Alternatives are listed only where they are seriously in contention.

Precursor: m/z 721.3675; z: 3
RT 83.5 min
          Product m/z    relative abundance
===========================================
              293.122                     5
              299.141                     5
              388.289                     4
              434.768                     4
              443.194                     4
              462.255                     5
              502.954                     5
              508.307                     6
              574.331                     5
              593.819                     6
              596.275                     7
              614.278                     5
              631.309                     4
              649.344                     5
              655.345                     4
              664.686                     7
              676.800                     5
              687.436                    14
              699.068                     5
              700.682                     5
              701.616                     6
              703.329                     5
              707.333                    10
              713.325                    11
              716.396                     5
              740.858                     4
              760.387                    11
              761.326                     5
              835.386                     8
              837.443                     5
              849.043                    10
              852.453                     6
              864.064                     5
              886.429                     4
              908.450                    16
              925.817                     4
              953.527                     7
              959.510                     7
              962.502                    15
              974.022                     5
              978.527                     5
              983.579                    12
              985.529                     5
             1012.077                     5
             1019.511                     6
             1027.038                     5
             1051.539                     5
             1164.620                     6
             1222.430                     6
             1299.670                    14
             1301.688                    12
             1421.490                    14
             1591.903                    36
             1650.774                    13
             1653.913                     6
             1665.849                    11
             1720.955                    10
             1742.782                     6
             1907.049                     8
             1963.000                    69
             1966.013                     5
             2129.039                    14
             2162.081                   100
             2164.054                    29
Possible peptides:
1. AQGWQGLKEYDQALADLKK [low]
Observed mass: 2161.081 Da
Marked peaks:
388.289 → y3 +LKK
687.436 → y6 +LAD
1164.620 → y10
1963.000 → y17
434.768 → y8-H2O 2+
852.453 → b8-NH3

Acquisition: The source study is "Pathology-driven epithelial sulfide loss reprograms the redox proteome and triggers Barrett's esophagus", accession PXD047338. Species: Homo sapiens. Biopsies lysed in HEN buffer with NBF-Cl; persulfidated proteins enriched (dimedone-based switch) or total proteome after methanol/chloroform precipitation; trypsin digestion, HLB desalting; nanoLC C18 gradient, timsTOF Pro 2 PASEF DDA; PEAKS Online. Enzyme used for proteolysis: trypsin. Instrument = timsTOF Pro 2.